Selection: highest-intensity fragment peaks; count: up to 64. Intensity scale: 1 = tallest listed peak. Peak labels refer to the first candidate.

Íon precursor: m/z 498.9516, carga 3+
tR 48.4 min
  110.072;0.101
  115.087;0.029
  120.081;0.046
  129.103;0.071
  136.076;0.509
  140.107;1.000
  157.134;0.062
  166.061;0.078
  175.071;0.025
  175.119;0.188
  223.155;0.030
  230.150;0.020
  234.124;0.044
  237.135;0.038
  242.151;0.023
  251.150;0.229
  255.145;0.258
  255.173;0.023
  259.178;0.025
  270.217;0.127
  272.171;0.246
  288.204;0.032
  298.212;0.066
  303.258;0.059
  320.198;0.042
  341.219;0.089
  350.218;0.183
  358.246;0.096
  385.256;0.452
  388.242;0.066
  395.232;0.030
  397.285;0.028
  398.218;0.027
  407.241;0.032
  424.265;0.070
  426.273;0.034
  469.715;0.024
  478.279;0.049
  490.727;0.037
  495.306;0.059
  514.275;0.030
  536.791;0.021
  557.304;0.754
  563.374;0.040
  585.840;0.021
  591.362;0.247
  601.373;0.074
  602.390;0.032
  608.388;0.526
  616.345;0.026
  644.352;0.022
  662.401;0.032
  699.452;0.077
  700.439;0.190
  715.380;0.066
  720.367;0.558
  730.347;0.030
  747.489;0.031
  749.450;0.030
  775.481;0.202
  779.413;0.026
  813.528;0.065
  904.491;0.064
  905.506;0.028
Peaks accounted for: y1 = 175.119, y2 = 272.171, y3 = 385.256, y5 = 557.304, y6 = 720.367, y7 = 904.491, b2 = 251.150, b3 = 350.218, b4 = 407.241, b5 = 591.362, b6 = 775.481, b6^2+ = 388.242, y2-NH3 = 255.145, a2 = 223.155, a6 = 747.489, internal HV = 237.135, internal GK(+56.03) = 242.151, internal VGK(+56.03) = 341.219, internal GK(+56.03)K(+56.03) = 426.273, internal HVGK(+56.03) = 478.279, H immonium = 110.072, Y immonium = 136.076
Assignment: IHVGK(+56.03)K(+56.03)YGDIPR
Confidence: fairly confident
Mods: propionylation on K5 and propionylation on K6; Precursor error: -1.7 ppm; Explained intensity: 56%; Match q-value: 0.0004; Protein match: U6 snRNA-associated Sm-like protein LSm1 (LSM1, O15116); Taxon: Homo sapiens

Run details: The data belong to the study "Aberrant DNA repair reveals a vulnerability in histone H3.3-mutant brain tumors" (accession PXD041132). The material is from Homo sapiens. The protease here was trypsin. Recorded with HCD fragmentation (instrument: Q Exactive HF).